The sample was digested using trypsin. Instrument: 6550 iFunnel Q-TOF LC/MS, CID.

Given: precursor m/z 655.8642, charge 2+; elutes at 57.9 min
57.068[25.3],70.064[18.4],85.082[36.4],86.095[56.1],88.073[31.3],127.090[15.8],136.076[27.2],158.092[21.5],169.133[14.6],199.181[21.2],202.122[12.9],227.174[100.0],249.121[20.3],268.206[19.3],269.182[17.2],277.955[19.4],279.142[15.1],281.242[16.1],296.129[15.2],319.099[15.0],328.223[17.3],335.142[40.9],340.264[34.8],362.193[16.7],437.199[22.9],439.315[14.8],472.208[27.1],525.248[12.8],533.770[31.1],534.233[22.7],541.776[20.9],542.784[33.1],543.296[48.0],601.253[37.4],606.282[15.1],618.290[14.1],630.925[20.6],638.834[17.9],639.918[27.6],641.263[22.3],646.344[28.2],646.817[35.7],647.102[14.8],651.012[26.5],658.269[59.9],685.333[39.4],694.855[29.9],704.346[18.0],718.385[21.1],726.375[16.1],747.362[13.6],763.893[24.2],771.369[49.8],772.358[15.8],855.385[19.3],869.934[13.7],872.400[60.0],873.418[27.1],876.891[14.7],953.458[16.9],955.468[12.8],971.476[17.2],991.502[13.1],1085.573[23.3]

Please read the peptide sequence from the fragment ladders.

With a charge of 2+, the precursor at m/z 655.8642 amounts to 1309.714 Da as a neutral molecule.

Reading the y ions from the C-terminus, with water plus a proton (19.018) as the start:
y(n) 472.208: +453.190 = an unresolved gap
y(n) 601.253: +129.045 = E
y(n) 658.269: +57.016 = G
y(n) 771.369: +113.100 = L/I
y(n) 872.400: +101.031 = T
y(n) 971.476: +99.076 = V
Last y ion to MH+: 339.25 = an unresolved gap

Start at 1.007 (a proton) and follow the b series from the N-terminus:
b2 227.174: +226.167 = tentatively L/I + L/I
b3 340.264: +113.090 = L/I

That gives [gap 226.167]LVTLGE[gap 453.190]; these steps do not settle the rest. L is written for L/I.

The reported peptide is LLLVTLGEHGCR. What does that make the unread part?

226.167 Da is LL, whose residues add up to 226.168.
453.190 Da is HGCR, whose residues add up to 453.191.
Total: 1309.718 Da calculated, 1309.714 Da from the precursor.

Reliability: 99%
Assignments:
- immonium L/I, 86.095
- y1-NH3, 158.092
- a2, 199.181
- b2, 227.174
- b3, 340.264
- y4, 472.208
- y10-H2O^2, 533.770
- y10^2, 542.784
- y5, 601.253
- y6, 658.269
- y7, 771.369
- y8-NH3, 855.385
- y8, 872.400
- y9-H2O, 953.458
- y9, 971.476